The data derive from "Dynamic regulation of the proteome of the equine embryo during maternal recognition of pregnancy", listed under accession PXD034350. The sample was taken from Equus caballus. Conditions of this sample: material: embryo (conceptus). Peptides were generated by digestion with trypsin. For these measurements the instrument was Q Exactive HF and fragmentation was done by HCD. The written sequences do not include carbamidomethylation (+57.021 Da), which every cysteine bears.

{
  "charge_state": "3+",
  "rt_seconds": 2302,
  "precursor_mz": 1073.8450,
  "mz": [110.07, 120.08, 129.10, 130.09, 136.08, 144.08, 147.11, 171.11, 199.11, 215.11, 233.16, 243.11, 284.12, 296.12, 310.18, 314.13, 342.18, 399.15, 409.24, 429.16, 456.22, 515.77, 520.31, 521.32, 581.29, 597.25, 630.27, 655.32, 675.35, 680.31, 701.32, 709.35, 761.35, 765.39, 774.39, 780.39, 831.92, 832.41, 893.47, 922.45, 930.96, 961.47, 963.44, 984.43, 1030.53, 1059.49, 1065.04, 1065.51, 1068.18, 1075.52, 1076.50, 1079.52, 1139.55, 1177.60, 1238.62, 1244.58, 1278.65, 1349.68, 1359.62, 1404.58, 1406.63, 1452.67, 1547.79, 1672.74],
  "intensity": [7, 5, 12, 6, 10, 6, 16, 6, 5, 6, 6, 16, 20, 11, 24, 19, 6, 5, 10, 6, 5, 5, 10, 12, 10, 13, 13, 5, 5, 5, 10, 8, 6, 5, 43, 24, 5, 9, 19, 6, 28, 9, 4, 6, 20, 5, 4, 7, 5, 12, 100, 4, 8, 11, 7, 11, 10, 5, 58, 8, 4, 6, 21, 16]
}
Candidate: LFDNRDSLDPADPTDPTATFHLAQGDVYK
Probability correct: 0.99
Modifications: none | Theoretical neutral mass: 3218.5156 Da | Error: -0.8 ppm | Share of listed intensity explained: 79% | From protein: Fatty acid synthase (FASN, F7DDN1) | Residues: 1046-1074 | Species: Equus caballus | Residues whose order the peaks leave open: L1-D6, S7-L8, P10-A11, P13-T14, P16-T17, G25-D26
Ion assignments: imm H (110.07), imm F (120.08), y1-H2O (129.10), y1-NH3 (130.09), imm Y (136.08), y1 (147.11), internal-PT-CO (171.11), internal-PT (199.11), a2 (233.16), internal-DPA (284.12), internal-DPT-H2O (296.12), y2 (310.18), internal-DPT (314.13), internal-DPAD (399.15), y3 (409.24), internal-DPTD (429.16), y9++ (515.77), y5 (581.29), internal-PADPTD (597.25), internal-PTATFH (655.32), y12++ (675.35), b12++ (680.31), y6 (709.35), b6 (761.35), y14-H2O++ (765.39), y14++ (774.39), y7 (780.39), y15++ (831.92), y8 (893.47), y17-NH3++ (922.45), y17++ (930.96), b8 (961.47), y9 (1030.53), precursor-NH3+++ (1068.18), b9 (1076.50), y10 (1177.60), b11 (1244.58), y11 (1278.65), y12 (1349.68), b12 (1359.62), y14 (1547.79), b15 (1672.74)